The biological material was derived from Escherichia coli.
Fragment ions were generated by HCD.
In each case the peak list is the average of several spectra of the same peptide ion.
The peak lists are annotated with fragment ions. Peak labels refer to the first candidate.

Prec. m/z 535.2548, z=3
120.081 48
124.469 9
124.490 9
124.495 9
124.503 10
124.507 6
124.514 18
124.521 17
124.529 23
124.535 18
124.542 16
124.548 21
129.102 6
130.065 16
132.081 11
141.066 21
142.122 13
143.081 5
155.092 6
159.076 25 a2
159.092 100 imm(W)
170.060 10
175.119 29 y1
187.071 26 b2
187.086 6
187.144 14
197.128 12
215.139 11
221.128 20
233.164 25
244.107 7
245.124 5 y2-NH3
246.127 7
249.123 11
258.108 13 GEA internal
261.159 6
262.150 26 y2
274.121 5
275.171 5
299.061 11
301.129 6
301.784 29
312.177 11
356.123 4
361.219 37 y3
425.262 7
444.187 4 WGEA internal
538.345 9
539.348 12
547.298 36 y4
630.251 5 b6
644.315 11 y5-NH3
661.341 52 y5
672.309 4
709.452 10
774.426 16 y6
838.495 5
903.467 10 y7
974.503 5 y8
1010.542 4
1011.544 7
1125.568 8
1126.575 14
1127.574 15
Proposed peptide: GEWGEAAEINWVSR - 0.99
PTMs: none
Monoisotopic mass: 1602.7427 Da
Explained intensity: 41%
Bonds covered: 9 of 13
Order taken from the database: G1-E2, W3-A6